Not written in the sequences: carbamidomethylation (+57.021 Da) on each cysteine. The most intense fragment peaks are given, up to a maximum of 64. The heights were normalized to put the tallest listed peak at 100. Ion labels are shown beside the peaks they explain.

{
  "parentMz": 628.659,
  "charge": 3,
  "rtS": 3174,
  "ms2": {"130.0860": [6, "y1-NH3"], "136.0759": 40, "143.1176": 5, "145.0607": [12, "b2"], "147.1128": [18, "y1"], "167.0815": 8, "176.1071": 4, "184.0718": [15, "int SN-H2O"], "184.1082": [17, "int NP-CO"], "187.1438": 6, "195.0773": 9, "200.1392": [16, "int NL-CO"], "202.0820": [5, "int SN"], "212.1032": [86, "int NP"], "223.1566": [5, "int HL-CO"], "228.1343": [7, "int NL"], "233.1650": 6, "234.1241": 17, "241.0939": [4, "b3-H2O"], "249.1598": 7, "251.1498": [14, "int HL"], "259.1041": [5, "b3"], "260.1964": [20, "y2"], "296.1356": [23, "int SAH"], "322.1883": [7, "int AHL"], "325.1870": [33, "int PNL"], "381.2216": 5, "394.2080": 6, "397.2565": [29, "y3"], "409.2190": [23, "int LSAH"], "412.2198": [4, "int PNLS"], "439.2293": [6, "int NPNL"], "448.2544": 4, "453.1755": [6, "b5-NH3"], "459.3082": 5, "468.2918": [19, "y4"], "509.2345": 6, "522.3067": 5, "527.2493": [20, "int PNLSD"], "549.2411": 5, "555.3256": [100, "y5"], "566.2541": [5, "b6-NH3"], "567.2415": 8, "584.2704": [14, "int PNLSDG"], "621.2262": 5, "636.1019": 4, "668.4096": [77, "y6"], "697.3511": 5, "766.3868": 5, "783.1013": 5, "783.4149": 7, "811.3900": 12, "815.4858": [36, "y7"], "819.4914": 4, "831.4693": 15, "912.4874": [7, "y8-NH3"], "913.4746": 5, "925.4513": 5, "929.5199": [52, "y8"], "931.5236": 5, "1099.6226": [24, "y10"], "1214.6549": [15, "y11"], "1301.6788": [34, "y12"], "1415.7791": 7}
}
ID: GSNPNLSDGLNFLSAHLK
Certainty: almost certain
Elemental formula: C82H130N24O27
Calculated mass: 1882.9537 Da
Matched intensity: 77%
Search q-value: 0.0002
From protein: Phenylalanine--tRNA ligase beta subunit (pheT, P56145)
Residues whose order the peaks leave open: G1-S2, P4-L6, G9-L10

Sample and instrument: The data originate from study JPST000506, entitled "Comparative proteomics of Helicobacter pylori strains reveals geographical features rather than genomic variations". Experimental condition: organism: Helicobacter pylori. Proteins were subjected to digestion with trypsin.